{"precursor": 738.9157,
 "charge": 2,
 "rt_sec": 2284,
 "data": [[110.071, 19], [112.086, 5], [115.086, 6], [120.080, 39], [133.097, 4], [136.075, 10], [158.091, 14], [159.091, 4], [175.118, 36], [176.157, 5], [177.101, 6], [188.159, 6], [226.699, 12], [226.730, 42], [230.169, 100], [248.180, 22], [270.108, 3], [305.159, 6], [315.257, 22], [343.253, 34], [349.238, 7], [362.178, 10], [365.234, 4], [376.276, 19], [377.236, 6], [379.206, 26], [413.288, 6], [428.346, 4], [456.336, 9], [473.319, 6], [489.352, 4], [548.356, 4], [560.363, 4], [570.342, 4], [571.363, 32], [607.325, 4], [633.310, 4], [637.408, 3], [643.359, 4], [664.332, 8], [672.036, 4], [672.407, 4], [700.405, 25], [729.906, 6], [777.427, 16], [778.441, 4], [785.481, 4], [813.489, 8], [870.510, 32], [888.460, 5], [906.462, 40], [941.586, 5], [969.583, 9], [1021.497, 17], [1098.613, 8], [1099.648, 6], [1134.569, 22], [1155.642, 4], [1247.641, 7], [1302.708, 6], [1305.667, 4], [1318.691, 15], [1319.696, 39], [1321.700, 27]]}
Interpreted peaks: imm. R-NH3 = 112.086; imm. F = 120.080; y1-NH3 = 158.091; y1 = 175.118; whole tag = 230.169; y2-NH3 = 305.159; a1 = 315.257; b1 = 343.253; y3-NH3 = 362.178; y3 = 379.206; a2 = 428.346; b2 = 456.336; b3 = 571.363; y5 = 607.325; y6 = 664.332; a4 = 672.407; b4 = 700.405; p-H2O^2+ = 729.906; y7 = 777.427; y7 13C = 778.441; b5 = 813.489; b6 = 870.510; y8-H2O = 888.460; y8 = 906.462; a7 = 941.586; b7 = 969.583; y9 = 1021.497; b8 = 1098.613; y10 = 1134.569; b9 = 1155.642; b10 = 1302.708
Candidate: (tmt)-LIDELGVEGFR (99%)
Monoisotopic mass: 1475.8187 Da | Mass error: -1.2 ppm | Matched intensity: 64% | Bonds covered: 10 of 10 | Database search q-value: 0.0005 | Cleavage: one end was not made by the enzyme | Order not shown by the fragments: none

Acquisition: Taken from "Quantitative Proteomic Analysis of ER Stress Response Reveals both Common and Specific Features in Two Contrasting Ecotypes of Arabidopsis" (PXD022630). Sample origin: Arabidopsis thaliana. Experimental condition: material: whole seedlings. Proteolysis was carried out with trypsin. These are HCD spectra acquired on Q Exactive.